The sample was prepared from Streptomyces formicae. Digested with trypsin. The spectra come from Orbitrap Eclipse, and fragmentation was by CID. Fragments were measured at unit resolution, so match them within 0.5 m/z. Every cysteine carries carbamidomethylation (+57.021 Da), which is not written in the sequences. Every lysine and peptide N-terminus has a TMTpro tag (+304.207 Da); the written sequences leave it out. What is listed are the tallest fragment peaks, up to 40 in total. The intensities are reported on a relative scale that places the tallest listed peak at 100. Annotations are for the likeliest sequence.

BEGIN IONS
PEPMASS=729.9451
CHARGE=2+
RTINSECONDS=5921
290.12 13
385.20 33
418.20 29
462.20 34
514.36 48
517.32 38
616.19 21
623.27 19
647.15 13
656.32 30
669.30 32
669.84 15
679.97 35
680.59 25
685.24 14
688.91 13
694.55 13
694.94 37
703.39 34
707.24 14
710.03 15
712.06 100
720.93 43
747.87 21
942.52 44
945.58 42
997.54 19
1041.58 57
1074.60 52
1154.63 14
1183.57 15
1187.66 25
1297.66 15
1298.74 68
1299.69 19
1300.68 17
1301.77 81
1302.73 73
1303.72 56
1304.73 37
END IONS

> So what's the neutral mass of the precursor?
1457.876 Da, the result of (m/z minus 1.00728) times 2.

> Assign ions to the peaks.
385.20	y3+ +LPR
514.36	y4+ +E
942.52	y8+
1041.58	y9+ +V
418.20	b1+ +L
517.32	b2+ +V
703.39	b4+ +SV
945.58	b6+ +LE
1074.60	b7+ +E
1187.66	b8+ +L
720.93	precursor-H2O++

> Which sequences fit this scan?
#1 LVSVLEELPR [0.99]

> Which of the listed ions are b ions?
b1, b2, b4, b6, b7 and b8.

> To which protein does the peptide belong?
RelA/SpoT domain protein (KY5_6240, A0A291QI73), residues 113 to 122.

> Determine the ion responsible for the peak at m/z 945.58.
Assignment for m/z 945.58: b6+, i.e. the first 6 residues (LVSVLE), charge 1+.